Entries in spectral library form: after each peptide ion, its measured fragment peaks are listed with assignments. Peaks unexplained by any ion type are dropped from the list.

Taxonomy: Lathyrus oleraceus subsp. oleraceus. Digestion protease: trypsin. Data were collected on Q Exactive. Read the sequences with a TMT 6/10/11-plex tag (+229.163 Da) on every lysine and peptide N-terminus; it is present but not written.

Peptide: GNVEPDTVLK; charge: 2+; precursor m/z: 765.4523
[
(230.170, 999) "intact tag"
(259.197, 72) "a1"
(287.191, 194) "b1"
(296.124, 66) "int PDT-H2O"
(314.134, 107) "int PDT"
(373.239, 175) "a2"
(376.275, 548) "y1"
(401.235, 547) "b2"
(472.308, 449) "a3"
(489.360, 337) "y2"
(500.303, 364) "b3"
(588.429, 99) "y3"
(601.349, 232) "a4"
(629.345, 704) "b4"
(689.475, 281) "y4"
(841.427, 391) "b6"
(901.557, 408) "y6"
(924.468, 60) "b7-H2O"
(942.470, 185) "b7"
(1030.601, 59) "y7"
(1041.547, 97) "b8"
(1529.891, 561) "precursor"
]
Estimated confidence: almost certain

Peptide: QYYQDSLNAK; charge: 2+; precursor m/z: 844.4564
[
(136.076, 58) "Y immonium"
(230.170, 999) "intact tag"
(330.233, 156) "a1"
(358.228, 321) "b1"
(376.275, 226) "y1"
(447.312, 121) "y2"
(493.296, 91) "a2"
(521.292, 159) "b2"
(561.354, 96) "y3"
(674.441, 35) "y4"
(684.355, 116) "b3"
(761.472, 113) "y5"
(812.415, 45) "b4"
(876.498, 39) "y6"
(927.440, 218) "b5"
(1014.464, 79) "b6"
(1167.620, 32) "y8"
(1330.673, 42) "y9"
]
Estimated confidence: almost certain

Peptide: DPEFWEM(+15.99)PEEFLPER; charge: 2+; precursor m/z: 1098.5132
[
(120.081, 144) "F immonium"
(175.119, 347) "y1"
(230.170, 338) "intact tag"
(345.197, 999) "b1"
(356.145, 137) "int PEE"
(374.171, 96) "int PEF"
(384.188, 196) "y3-NH3"
(401.214, 161) "y3"
(543.299, 94) "a3"
(571.292, 228) "b3"
(661.367, 105) "y5"
(690.367, 192) "a4"
(718.363, 346) "b4"
(790.405, 77) "y6"
(904.445, 147) "b5"
(1033.483, 90) "b6"
(1116.524, 187) "b7-CH4SO"
]
Estimated confidence: almost certain